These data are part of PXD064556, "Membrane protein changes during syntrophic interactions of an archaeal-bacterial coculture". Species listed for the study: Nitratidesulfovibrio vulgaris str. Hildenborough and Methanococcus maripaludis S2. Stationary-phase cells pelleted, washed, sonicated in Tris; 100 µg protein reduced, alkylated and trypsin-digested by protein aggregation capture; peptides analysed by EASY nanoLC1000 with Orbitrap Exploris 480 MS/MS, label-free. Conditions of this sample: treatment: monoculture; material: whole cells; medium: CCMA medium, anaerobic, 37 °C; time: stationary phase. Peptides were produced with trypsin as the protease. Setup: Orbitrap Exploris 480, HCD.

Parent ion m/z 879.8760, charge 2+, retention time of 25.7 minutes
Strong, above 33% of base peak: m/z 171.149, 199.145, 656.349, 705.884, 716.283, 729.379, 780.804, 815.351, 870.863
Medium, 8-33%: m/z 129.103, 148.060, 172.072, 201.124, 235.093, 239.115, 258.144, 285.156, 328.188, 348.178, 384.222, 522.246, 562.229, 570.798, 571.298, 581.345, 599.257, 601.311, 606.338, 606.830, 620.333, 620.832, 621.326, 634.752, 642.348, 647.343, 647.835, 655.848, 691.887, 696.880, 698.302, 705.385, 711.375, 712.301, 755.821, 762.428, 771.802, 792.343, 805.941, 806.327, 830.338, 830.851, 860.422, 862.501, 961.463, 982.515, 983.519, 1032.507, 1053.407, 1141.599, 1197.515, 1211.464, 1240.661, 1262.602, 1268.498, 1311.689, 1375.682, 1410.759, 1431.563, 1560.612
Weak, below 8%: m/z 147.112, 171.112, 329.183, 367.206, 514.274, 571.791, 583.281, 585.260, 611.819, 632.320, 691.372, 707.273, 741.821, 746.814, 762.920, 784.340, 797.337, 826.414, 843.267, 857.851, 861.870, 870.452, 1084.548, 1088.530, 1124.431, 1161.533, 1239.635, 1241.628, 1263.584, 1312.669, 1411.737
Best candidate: VVEYGSAPLGGEPESTE, carrying a calcium ion in place of two protons (+37.947 Da) at an undetermined site
ID confidence: strong
Source protein: Small ribosomal subunit protein eS6 (rps6e, Q6LXY7) | Residues: 108-124
Fragment assignments: precursor-H2O²⁺ 870.863, a2 171.149, b2 199.145, y10 1053.407, y13 1268.498, b12 1197.515, b3 328.188, y14 1431.563, y5 562.229, y15 1560.612, y12 1211.464, y1 148.060, y11 1124.431, y8 843.267